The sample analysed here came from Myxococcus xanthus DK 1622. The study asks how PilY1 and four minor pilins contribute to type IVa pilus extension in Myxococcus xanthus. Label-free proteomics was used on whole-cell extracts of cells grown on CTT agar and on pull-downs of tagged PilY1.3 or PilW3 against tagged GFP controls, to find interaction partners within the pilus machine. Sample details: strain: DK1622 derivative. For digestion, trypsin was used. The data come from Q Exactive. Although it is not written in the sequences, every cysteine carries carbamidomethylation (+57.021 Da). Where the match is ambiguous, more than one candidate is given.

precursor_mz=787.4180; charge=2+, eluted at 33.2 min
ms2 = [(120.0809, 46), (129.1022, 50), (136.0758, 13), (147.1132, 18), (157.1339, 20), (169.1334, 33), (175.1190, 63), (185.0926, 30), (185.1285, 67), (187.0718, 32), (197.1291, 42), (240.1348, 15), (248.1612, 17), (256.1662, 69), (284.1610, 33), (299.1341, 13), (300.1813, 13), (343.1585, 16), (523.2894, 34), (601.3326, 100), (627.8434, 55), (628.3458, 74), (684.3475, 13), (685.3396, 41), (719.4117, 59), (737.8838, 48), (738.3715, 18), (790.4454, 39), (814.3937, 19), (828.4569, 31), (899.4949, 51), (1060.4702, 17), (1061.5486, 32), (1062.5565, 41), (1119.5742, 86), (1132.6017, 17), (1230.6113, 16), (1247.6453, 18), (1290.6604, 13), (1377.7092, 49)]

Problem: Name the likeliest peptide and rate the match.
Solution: VPSGTAGDVAPVFQTK
Reliability: 0.99
Competing matches: none close

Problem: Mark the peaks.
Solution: 147.1132: y1+, 248.1612: y2+, 523.2894: y4+, 719.4117: y6+, 790.4454: y7+, 1132.6017: y11+, 1290.6604: y13+, 1377.7092: y14+, 737.8838: y15++, 197.1291: b2+, 284.1610: b3+, 129.1022: y1-H2O+, 169.1334: a2+, 256.1662: a3+, 120.0809: imm. F

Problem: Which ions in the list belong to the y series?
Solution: y1, y2, y4, y6, y7, y11, y13, y14 and y15.

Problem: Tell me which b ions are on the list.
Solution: b2 and b3.